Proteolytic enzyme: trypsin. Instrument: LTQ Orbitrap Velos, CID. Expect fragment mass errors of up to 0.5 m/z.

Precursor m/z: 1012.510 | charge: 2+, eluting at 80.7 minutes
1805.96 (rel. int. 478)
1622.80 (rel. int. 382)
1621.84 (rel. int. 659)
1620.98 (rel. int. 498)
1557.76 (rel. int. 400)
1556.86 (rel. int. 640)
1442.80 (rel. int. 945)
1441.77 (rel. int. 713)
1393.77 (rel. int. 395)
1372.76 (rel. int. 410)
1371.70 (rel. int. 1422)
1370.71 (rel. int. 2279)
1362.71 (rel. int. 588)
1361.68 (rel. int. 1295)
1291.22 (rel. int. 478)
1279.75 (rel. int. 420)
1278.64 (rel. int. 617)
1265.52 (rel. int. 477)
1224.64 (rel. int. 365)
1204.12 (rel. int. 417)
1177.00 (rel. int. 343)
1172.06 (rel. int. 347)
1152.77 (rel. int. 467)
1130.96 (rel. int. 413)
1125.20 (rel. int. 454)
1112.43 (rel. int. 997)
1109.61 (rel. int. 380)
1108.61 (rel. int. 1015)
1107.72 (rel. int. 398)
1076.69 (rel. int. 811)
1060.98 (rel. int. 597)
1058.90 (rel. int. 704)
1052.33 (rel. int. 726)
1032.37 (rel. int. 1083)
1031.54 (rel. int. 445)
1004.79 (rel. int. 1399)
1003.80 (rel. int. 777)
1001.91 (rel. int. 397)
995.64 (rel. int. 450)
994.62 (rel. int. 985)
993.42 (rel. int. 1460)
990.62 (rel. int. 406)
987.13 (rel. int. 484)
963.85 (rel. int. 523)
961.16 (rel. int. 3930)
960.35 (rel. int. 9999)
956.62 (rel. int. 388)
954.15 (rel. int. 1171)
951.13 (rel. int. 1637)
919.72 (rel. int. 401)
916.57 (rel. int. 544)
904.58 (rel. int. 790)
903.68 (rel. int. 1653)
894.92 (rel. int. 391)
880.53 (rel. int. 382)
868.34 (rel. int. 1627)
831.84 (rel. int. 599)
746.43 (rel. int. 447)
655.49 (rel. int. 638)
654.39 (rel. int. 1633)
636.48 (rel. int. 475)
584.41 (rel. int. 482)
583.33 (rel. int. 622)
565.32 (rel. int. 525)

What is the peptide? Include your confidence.
GLSPLDAPELDGLDQVGQIS (0.99)

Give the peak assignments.
y7 746.43, y9 916.57, y10 1031.54, y13 1370.71, y14 1441.77, y15 1556.86, b6 583.33, b7 654.39, b9 880.53, b10 993.42, b11 1108.61, b13 1278.64, b14 1393.77, b16 1620.98, b18 1805.96, b6-H2O 565.32, b7-H2O 636.48, b7 M+1 655.49, b11 M+1 1109.61, b13 M+1 1279.75, y13 M+1 1371.70, y15 M+1 1557.76

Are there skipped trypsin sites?
None present.

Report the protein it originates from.
Liprin-beta-2 (PPFIBP2, Q8ND30), residues 857 to 876.

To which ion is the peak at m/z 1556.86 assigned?
The ion observed at m/z 1556.86 is y15. It represents the last 15 residues (DAPELDGLDQVGQIS), charge 1+.

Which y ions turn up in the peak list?
y7, y9, y10, y13, y14 and y15.